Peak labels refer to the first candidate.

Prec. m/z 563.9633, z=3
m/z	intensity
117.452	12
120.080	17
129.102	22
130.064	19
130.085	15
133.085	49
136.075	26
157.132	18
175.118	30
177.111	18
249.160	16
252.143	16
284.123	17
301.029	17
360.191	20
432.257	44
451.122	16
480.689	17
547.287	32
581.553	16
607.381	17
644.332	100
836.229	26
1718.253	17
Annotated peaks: 175.118 = y1; 432.257 = y4; 547.287 = y5; 644.332 = y6; 360.191 = b3-18; 249.160 = a2; 284.123 = internal-PDA; 136.075 = Y immonium
Proposed sequence: IYTLNVDNLPDAVSR (90%)
Calculated mass: 1688.8733 Da; Backbone bonds with an ion: 4 of 14; Taxon: Nitrospira moscoviensis; Measured neutral mass: 1688.868 Da; Stretches of unproven order: I1-L9, A12-S14

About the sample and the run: Organism: Nitrospira moscoviensis. Sample conditions: run type: fraction series; strain: M-1; genome: NZ_CP011801.1; material: cells; medium: NOB mineral salts medium with nitrite; setting: membrane bioreactor, steady state; extract: soluble protein fraction, high pH reversed-phase fractionated; fraction: high pH fraction 5. The enzyme used for digestion was trypsin. Which instrument? Q Exactive.